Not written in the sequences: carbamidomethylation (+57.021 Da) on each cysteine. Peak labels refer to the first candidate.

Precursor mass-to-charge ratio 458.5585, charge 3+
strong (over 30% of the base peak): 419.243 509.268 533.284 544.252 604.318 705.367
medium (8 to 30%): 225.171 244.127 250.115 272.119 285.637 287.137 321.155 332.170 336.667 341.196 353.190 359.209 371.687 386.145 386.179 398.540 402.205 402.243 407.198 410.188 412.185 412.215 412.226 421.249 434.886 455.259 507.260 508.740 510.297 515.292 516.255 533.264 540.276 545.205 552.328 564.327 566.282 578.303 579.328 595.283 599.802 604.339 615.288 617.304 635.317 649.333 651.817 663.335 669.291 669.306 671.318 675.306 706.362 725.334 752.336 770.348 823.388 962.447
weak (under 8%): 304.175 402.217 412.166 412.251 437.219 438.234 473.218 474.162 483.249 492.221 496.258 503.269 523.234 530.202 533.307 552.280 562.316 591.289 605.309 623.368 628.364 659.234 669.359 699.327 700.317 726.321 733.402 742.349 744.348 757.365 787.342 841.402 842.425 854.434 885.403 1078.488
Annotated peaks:
  287.137 internal TAN
  304.175 y2-H2O
  353.190 y6^2
  402.217 y3-NH3
  412.185 b8-H2O^2
  412.215 b4
  419.243 y3
  438.234 internal PKDP
  473.218 y8-NH3^2
  474.162 internal DPCT
  509.268 b5
  516.255 y4-NH3
  533.284 y4
  604.318 y5
  651.817 y11^2
  669.306 b6
  705.367 y6
  752.336 b7-H2O
  770.348 b7
  823.388 b8-H2O
  841.402 b8
  962.447 y8
Leading candidate: APKDPCTANPFR (firm, 99%)
Error: -1.5 ppm | Intensity explained: 39% | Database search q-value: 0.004

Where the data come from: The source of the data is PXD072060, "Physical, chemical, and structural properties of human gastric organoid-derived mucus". Organisms in this study: Homo sapiens and Sus scrofa domesticus. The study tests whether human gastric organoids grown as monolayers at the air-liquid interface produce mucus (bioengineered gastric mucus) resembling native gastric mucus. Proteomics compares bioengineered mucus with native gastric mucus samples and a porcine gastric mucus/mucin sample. The peptides result from digestion with trypsin. The mass spectrometer was Bruker Daltonics timsTOF series.